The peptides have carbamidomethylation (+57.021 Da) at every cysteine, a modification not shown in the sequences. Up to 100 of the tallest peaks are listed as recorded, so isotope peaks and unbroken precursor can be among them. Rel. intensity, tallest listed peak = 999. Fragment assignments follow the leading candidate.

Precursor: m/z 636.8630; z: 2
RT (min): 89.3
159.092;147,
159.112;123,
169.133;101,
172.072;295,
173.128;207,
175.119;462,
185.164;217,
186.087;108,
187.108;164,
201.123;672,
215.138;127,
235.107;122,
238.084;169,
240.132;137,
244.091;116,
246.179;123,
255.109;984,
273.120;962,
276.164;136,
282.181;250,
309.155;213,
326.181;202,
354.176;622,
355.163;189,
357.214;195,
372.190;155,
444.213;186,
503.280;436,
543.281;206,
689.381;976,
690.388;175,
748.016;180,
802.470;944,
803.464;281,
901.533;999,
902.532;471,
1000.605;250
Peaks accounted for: 246.18 y2; 503.28 y4; 689.38 y6; 802.47 y7; 901.53 y8; 1000.61 y9; 172.07 b2; 273.12 b3; 372.19 b4; 357.21 y3-NH3; 255.11 b3-H2O; 354.18 b4-H2O; 355.16 b4-NH3; 159.11 internal SV-CO; 173.13 internal TV-CO; 187.11 internal SV; 201.12 internal TV; 690.39 y6 M+1; 902.53 y8 M+1
Ranking:
1. GNTVVISVEQVK (prob. 99%)
Calculated monoisotopic mass: 1271.7085 Da
Error: +2.3 ppm
Intensity explained: 73%
Backbone bonds with an ion: 7 of 11
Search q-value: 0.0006

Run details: Shipboard incubation experiments with natural coastal Antarctic phytoplankton communities tested whether zinc, iron and vitamin B12 limit growth. Seawater was amended with iron, zinc, B12, combinations, or the iron chelator desferrioxamine B, and the biomass was analysed by metaproteomics to detect zinc and iron stress proteins. Sample details: organism: marine phytoplankton community (marine metagenome); material: seawater particulate biomass on GFF filter; setting: coastal Antarctic surface ocean, shipboard incubation; treatment: unamended control. Protease: trypsin. These spectra were measured on Orbitrap Fusion.